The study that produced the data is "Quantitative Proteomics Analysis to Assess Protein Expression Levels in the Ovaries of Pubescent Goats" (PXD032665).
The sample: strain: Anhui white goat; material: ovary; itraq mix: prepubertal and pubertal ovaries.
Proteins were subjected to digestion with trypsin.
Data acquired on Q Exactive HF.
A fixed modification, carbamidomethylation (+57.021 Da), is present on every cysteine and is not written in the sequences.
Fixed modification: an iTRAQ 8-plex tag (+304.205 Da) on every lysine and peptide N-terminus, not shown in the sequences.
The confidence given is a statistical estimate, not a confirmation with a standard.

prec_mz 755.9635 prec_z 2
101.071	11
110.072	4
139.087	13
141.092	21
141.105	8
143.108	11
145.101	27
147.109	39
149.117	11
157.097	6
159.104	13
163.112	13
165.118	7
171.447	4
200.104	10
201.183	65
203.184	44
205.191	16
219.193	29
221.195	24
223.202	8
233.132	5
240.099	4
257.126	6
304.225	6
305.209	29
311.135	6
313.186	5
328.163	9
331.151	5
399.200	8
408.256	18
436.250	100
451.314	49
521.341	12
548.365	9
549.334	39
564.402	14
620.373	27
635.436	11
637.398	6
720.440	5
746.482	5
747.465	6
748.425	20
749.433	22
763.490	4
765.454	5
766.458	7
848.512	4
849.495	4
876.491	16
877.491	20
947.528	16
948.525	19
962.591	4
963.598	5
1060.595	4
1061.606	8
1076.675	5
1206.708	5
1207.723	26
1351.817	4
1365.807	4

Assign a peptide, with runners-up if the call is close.
MLAQQAIK
Confidence: 0.99

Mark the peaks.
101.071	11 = Q immonium
110.072	4 = ?
139.087	13 = ?
141.092	21 = ?
141.105	8 = ?
143.108	11 = ?
145.101	27 = ?
147.109	39 = ?
149.117	11 = ?
157.097	6 = ?
159.104	13 = ?
163.112	13 = ?
165.118	7 = ?
171.447	4 = ?
200.104	10 = ?
201.183	65 = ?
203.184	44 = ?
205.191	16 = ?
219.193	29 = ?
221.195	24 = ?
223.202	8 = ?
233.132	5 = ?
240.099	4 = ?
257.126	6 = ?
304.225	6 = ?
305.209	29 = tag ion
311.135	6 = ?
313.186	5 = int. LAQ
328.163	9 = ?
331.151	5 = ?
399.200	8 = ?
408.256	18 = a(1)
436.250	100 = b(1)
451.314	49 = y(1)
521.341	12 = a(2)
548.365	9 = ?
549.334	39 = b(2)
564.402	14 = y(2)
620.373	27 = b(3)
635.436	11 = y(3)
637.398	6 = ?
720.440	5 = ?
746.482	5 = y(4)-NH3
747.465	6 = p-NH3 2+
748.425	20 = b(4)
749.433	22 = ?
763.490	4 = y(4)
765.454	5 = ?
766.458	7 = ?
848.512	4 = ?
849.495	4 = ?
876.491	16 = b(5)
877.491	20 = ?
947.528	16 = b(6)
948.525	19 = ?
962.591	4 = y(6)
963.598	5 = y(6) 13C
1060.595	4 = b(7)
1061.606	8 = ?
1076.675	5 = ?
1206.708	5 = ?
1207.723	26 = ?
1351.817	4 = ?
1365.807	4 = ?

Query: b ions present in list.
b1, b2, b3, b4, b5, b6 and b7.

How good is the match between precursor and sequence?
Theoretical m/z 755.9654; mass error -2.5 ppm.